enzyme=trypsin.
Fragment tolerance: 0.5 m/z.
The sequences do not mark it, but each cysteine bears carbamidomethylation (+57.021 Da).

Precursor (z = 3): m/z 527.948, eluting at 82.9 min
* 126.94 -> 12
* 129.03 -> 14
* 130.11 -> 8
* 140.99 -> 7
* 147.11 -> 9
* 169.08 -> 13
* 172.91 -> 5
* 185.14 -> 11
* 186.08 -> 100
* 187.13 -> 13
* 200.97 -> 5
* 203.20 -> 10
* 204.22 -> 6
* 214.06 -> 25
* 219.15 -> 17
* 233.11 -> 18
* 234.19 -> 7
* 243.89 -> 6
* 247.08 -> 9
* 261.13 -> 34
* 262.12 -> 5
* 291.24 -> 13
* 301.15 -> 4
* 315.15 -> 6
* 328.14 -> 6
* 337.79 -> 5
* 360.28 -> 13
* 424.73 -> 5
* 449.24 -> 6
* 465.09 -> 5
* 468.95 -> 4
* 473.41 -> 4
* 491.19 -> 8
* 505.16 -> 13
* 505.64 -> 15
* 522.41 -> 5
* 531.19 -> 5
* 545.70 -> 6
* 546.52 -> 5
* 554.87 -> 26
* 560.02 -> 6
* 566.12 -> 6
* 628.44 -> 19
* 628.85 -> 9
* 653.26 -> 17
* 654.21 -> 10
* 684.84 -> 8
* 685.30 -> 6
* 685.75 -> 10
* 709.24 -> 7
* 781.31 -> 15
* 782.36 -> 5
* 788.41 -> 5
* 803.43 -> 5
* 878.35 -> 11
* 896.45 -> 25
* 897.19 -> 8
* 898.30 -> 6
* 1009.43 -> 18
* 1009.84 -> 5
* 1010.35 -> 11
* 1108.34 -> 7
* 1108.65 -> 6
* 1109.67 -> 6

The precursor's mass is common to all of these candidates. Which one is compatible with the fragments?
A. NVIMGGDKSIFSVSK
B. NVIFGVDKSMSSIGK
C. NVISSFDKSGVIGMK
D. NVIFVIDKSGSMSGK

Option: D; peptide: NVIFVIDKSGSMSGK. b and y ions matched to peaks: 7 for A, 11 for B, 5 for C and 15 for D.

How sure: confident, 99%
Annotated peaks: {"129.03": "y1-H2O", "147.11": "y1", "186.08": "a2 or y2-H2O", "214.06": "b2", "261.13": "y8+++", "291.24": "y3", "491.19": "y5-H2O", "505.64": "y10++", "545.70": "y11-H2O++", "554.87": "y11++", "566.12": "y6", "628.44": "y12++", "653.26": "y7", "684.84": "y13++", "781.31": "y8", "782.36": "y8 iso1", "878.35": "y9-H2O", "896.45": "y9", "1009.43": "y10", "1108.65": "y11"}